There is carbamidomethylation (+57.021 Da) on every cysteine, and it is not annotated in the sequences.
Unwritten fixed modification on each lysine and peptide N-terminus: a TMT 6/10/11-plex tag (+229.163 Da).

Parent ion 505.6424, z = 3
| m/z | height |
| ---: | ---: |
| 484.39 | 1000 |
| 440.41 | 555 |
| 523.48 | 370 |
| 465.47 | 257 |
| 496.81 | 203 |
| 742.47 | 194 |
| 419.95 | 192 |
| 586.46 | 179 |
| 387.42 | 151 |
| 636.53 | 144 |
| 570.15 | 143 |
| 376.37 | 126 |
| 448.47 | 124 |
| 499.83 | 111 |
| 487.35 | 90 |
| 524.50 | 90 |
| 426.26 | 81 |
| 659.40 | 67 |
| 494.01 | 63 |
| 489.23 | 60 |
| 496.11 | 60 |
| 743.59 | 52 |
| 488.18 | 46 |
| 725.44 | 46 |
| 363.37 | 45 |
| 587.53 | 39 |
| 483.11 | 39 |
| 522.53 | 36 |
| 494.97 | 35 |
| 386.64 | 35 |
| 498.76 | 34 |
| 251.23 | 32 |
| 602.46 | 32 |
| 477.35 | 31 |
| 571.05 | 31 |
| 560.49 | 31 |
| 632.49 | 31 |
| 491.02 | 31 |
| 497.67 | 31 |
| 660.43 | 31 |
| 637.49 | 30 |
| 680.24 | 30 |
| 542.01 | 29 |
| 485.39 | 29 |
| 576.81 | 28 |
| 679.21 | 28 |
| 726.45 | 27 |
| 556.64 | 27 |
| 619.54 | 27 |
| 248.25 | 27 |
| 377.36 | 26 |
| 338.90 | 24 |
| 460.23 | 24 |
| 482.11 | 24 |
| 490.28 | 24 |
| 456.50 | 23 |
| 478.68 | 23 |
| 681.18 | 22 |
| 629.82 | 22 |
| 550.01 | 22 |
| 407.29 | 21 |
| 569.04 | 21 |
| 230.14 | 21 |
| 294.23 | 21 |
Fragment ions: 376.37 = y1 | 377.36 = y1 isotope | 387.42 = y4(2+) | 440.41 = b6(2+) | 465.47 = y6(2+) | 496.81 = b7(2+) | 499.83 = precursor-H2O(3+) | 523.48 = y2 | 524.50 = y2 isotope | 586.46 = b3 | 587.53 = b3 isotope | 636.53 = y3 | 637.49 = y3 isotope | 742.47 = b5 | 743.59 = b5 isotope
Matches:
#1 LQDGVHIFK, very strong
PTMs: only the fixed ones
Elemental formula: C65[13C]8H117N15[15N]2O17
Theoretical neutral mass: 1513.9022 Da
Mass error: +2.1 ppm
Intensity explained: 46%
Cleavages seen: 5 of 8
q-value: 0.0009
Observed mass: 1513.905 Da
Residues the ladder does not order: L1-D3, G4-V5

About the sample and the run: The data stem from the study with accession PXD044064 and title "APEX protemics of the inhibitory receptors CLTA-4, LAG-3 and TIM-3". The sample was prepared from Mus musculus. CL4 CTL expressing APEX2-receptor-GFP labelled with biotin-phenol/H2O2 for 30 s, quenched, lysed, streptavidin bead enrichment, tryptic digestion, TMT 6-plex labelling, LC-MS/MS on Orbitrap Fusion; seaMass quantification. Sample details: strain: CL4 TCR transgenic BALB/c; material: CD8+ cytotoxic T cells; medium: IL-2 medium; extract: streptavidin pull-down of APEX2 biotinylated proteins. Digest: trypsin. Data were collected with CID fragmentation on Orbitrap Fusion. Fragment tolerance: 0.5 m/z.